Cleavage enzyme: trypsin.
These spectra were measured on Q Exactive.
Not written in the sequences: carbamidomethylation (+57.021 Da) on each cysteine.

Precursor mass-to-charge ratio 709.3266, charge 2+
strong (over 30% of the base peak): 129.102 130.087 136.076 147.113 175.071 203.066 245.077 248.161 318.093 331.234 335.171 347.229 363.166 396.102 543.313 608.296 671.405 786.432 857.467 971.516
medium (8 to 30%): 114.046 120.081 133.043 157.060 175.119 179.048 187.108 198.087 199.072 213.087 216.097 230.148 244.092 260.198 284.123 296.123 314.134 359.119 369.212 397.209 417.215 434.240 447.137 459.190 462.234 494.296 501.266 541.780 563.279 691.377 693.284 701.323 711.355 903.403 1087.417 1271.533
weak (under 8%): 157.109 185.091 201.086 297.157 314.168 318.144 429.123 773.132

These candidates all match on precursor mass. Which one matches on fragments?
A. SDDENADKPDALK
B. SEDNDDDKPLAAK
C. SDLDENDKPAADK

Option A.

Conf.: 0.99
Fragment ions:
* 129.102 = y1-H2O+
* 130.087 = y1-NH3+
* 147.113 = y1+
* 175.071 = a2+
* 185.091 = internal-PD-CO
* 203.066 = b2+
* 213.087 = internal-PD
* 216.097 = internal-EN-CO
* 244.092 = internal-EN
* 245.077 = internal-DE
* 260.198 = y2+
* 284.123 = internal-PDA
* 318.093 = b3+
* 331.234 = y3+
* 359.119 = internal-DEN
* 397.209 = internal-PDAL
* 429.123 = b4-H2O+
* 447.137 = b4+
* 541.780 = y10-H2O++
* 543.313 = y5+
* 608.296 = y11++
* 671.405 = y6+
* 786.432 = y7+
* 857.467 = y8+
* 971.516 = y9+
* 1087.417 = b10+
* 1271.533 = b12+